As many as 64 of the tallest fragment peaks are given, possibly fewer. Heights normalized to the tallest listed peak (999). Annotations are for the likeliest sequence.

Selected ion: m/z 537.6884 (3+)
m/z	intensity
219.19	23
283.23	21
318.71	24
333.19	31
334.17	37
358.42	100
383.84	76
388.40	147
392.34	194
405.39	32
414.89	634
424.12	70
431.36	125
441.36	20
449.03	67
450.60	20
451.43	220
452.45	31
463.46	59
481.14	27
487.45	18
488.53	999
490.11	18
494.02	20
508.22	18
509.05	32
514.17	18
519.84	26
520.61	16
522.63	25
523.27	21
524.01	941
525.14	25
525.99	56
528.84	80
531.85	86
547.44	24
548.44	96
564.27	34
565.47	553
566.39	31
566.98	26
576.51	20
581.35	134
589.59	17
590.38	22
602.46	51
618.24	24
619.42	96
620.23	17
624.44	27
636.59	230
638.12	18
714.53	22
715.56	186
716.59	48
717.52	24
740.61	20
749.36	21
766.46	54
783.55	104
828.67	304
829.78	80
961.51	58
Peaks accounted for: {"451.43": "y(1) +K(tmtpro)", "565.47": "y(2) +N", "283.23": "y(2)²⁺", "636.59": "y(3) +A", "783.55": "y(4) +F", "392.34": "y(4)²⁺", "449.03": "y(5)²⁺ +I", "602.46": "b(3) +(tmtpro)-ALL", "715.56": "b(4) +L", "358.42": "b(4)²⁺", "828.67": "b(5) +I", "414.89": "b(5)²⁺", "488.53": "b(6)²⁺ +F", "524.01": "b(7)²⁺ +A", "581.35": "b(8)²⁺ +N", "547.44": "y(2)-H2O", "548.44": "y(2)-NH3", "619.42": "y(3)-NH3", "531.85": "precursor-H2O³⁺", "452.45": "y(1)+i", "566.39": "y(2)+i", "620.23": "y(3)-NH3+i", "716.59": "b(4)+i", "829.78": "b(5)+i"}
Suggested sequence: (tmtpro)-ALLLIFANK(tmtpro)
Conf.: low, 50%
Other contenders: (tmtpro)-AIILIFANK(tmtpro) (low, 50%)
Leucine and isoleucine cannot be told apart here.

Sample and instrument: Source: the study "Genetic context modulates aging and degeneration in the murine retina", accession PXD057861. The origin of the sample is Mus musculus. The sample: material: retina; mixed conditions: nine mouse strains at 4, 12 and 18 months, both sexes, plus pooled carrier channel. Cleavage enzyme: trypsin. Measured on Orbitrap Eclipse (CID). Fragments were measured at unit resolution, so match them within 0.5 m/z.